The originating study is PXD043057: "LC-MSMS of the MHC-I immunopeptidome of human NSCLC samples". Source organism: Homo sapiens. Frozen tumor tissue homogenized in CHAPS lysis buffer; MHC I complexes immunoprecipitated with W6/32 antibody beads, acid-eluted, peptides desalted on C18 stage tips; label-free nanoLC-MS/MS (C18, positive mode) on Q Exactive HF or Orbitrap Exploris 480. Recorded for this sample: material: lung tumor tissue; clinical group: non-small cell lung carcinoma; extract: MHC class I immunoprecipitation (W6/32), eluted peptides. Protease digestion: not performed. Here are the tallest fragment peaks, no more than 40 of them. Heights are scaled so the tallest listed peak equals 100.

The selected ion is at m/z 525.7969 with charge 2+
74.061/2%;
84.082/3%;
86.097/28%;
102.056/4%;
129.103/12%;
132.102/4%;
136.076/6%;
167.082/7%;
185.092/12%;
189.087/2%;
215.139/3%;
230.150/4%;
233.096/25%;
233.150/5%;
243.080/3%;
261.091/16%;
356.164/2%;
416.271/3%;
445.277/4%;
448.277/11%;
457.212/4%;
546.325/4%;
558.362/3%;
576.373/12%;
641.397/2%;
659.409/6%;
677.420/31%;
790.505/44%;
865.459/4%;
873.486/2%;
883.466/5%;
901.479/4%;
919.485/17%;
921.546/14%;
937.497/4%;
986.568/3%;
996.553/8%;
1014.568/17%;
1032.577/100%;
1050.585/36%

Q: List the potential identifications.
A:
  EMLTKKSTL [99%]

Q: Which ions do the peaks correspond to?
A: 132.102 [y1], 233.150 [y2], 448.277 [y4], 576.373 [y5], 677.420 [y6], 790.505 [y7], 921.546 [y8], 261.091 [b2], 919.485 [b8], 215.139 [y2-H2O], 558.362 [y5-H2O], 659.409 [y6-H2O], 243.080 [b2-H2O], 356.164 [b3-H2O], 457.212 [b4-H2O], 901.479 [b8-H2O], 102.056 [a1], 233.096 [a2], 1050.585 [precursor], 189.087 [internal-ST], 230.150 [internal-TK], 445.277 [internal-TKKS], 74.061 [T immonium], 84.082 [K-NH3 immonium], 86.097 [L/I immonium]

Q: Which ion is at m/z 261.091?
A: Ion b2 is the peak at m/z 261.091: the first 2 residues (EM), charge 1+.

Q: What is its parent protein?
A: Splicing factor 3A subunit 3 (SF3A3, Q12874), residues 25 to 33.

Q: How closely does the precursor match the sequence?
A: Theoretical m/z = 525.7968, thus error = +0.2 ppm.